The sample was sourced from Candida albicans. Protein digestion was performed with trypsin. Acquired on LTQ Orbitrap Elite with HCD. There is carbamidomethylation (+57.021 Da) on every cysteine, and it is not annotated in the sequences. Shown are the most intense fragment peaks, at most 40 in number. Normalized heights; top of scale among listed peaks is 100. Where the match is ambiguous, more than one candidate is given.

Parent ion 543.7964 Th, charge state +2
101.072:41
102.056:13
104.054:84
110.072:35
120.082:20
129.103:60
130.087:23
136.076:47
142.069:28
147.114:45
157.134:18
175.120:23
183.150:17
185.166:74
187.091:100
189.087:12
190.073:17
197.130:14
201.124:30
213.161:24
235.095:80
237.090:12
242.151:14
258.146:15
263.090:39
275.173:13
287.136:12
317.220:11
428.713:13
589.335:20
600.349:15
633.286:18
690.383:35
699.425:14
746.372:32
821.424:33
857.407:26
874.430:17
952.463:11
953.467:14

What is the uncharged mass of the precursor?
1085.578 Da; that is (m/z − 1.00728) times 2.

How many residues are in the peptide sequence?
It contains 9 residues.

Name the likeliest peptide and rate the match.
VLQLNDEQK, probability 99%

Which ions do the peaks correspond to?
a(2): 185.166
y(1)-H2O: 129.103
y(1): 147.114
immonium Q: 101.072
y(6): 746.372
y(7)-NH3: 857.407
b(2): 213.161
y(1)-NH3: 130.087
y(5): 633.286
y(7): 874.430
y(2)-NH3: 258.146
y(7)-H2O^2: 428.713
y(2): 275.173
immonium E: 102.056
Probably co-isolated: MMMTSGQAVK (2+, m/z 542.26): b(2) 263.090, y(3) 317.220, y(6) 589.335, y(7) 690.383, y(8) 821.424, y(9) 952.463